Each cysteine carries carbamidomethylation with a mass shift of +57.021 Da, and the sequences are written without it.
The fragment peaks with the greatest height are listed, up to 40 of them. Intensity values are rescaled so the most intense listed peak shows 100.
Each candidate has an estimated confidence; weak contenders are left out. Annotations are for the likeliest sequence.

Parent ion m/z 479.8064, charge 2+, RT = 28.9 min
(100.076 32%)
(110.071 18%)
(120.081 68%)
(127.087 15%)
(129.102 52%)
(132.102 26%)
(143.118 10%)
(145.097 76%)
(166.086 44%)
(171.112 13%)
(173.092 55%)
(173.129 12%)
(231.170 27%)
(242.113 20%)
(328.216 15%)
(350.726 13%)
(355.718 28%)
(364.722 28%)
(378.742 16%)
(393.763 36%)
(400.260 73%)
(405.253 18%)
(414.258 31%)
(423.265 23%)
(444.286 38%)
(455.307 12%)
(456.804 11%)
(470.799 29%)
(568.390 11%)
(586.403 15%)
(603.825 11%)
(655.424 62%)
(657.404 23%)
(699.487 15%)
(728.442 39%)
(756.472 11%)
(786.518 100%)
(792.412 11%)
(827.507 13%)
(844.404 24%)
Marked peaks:
* 132.102 = y1+
* 231.170 = y2+
* 586.403 = y5+
* 699.487 = y6+
* 786.518 = y7+
* 393.763 = y7++
* 444.286 = y8++
* 173.092 = b2+
* 657.404 = b6+
* 728.442 = b7+
* 364.722 = b7++
* 827.507 = b8+
* 414.258 = b8++
* 242.113 = b3-H2O+
* 355.718 = b7-H2O++
* 405.253 = b8-H2O++
* 145.097 = a2+
* 470.799 = parent-H2O++
* 143.118 = internal AV-CO
* 171.112 = internal AV
* 455.307 = internal RKAV
Leading candidate: ATSIRKAVL
How sure: 0.99
Precursor mass error: +1.2 ppm; Source protein: Isocitrate dehydrogenase [NAD] subunit gamma, mitochondrial (IDH3G, P51553); Protein positions: 345-353; Organism: Homo sapiens; Observed mass: 957.598 Da; Order not fixed by the main ion series: R5-K6

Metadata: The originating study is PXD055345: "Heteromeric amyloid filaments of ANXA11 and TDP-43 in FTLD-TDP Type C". Sample: Homo sapiens. Sample conditions: material: prefrontal cortex, sarkosyl-insoluble filament extract; clinical group: FTLD-TDP type C; extract: sarkosyl-insoluble, chymotrypsin digest; fraction: 3. Digestion was done with chymotrypsin. Acquired on Q Exactive Plus with HCD.